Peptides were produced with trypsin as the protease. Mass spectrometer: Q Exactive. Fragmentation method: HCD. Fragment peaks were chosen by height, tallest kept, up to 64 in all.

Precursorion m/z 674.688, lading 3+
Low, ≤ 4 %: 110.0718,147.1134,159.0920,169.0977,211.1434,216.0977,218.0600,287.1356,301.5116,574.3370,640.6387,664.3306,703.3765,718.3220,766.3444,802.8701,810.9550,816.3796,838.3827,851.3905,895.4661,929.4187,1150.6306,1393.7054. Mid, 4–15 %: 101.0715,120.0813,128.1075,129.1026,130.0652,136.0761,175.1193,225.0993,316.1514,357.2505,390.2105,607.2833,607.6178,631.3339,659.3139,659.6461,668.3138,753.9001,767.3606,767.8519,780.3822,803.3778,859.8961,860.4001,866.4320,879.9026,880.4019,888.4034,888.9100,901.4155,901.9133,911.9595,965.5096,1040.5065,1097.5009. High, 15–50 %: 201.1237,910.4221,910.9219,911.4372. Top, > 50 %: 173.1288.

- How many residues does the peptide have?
  17 residues.

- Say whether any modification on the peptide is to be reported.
  Affirmative: carbamidomethylation on K9.

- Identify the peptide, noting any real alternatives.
  TVSDLIDQK(cam)VYELQASR [85%] or something unlisted [15%]

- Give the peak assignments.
    175.1193 y1
  574.3370 y5
  703.3765 y6
  866.4320 y7
  965.5096 y8
  1150.6306 y9
  1393.7054 y11
  753.9001 y12(2+)
  201.1237 b2
  631.3339 y10-17(2+)
  173.1288 a2
  287.1356 int. QAS
  316.1514 int. SDL
  101.0715 Q immonium
  136.0761 Y immonium

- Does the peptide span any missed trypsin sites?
  None present.